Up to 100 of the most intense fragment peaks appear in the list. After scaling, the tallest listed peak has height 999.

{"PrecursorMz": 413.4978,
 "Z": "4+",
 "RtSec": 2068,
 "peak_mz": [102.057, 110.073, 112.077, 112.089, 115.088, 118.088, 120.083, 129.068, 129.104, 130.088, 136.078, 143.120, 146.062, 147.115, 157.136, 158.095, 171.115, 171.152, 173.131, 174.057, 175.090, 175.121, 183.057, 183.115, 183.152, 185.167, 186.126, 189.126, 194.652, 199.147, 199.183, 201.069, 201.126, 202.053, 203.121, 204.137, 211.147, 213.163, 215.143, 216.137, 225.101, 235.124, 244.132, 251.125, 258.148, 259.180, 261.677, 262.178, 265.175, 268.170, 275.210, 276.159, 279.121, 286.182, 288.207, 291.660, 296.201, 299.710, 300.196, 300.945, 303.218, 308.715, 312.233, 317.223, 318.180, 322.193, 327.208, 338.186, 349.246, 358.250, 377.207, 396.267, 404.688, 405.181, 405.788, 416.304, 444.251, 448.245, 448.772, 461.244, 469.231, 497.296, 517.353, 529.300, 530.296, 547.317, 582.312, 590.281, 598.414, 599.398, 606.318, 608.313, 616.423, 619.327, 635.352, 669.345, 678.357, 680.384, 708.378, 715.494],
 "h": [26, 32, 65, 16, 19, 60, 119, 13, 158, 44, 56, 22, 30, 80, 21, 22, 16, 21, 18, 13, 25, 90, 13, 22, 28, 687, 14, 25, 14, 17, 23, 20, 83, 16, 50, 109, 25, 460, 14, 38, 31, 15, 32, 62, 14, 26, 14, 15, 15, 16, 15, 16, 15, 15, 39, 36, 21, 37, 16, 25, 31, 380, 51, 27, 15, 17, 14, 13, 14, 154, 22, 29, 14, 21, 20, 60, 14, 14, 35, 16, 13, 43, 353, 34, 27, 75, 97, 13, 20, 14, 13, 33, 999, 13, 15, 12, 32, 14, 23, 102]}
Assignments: y1 +K at 147.12, y2 +K at 275.21, y3^2 +I at 194.65, y7^2 at 448.77, y8^2 +P at 497.30, b4 at 444.25, y1-H2O at 129.10, y1-NH3 at 130.09, Imm-E at 102.06, Imm-H at 110.07
Leading candidate: TDKVITPHLEEIKK
Confidence: fairly confident
Modified residues: none | Monoisotopic mass: 1649.9352 Da | Error: +16.2 ppm | Precursor neutral mass: 1649.962 Da | Residues the ladder does not order: T1-V4, I5-T6, H8-E11

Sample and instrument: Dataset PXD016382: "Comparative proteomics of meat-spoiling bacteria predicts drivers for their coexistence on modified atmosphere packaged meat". Conditions of this sample: material: bacterial cells; medium: meat simulation medium; time: exponential growth phase. For digestion, trypsin was used. Acquisition details: instrument Q Exactive HF-X, fragmentation HCD.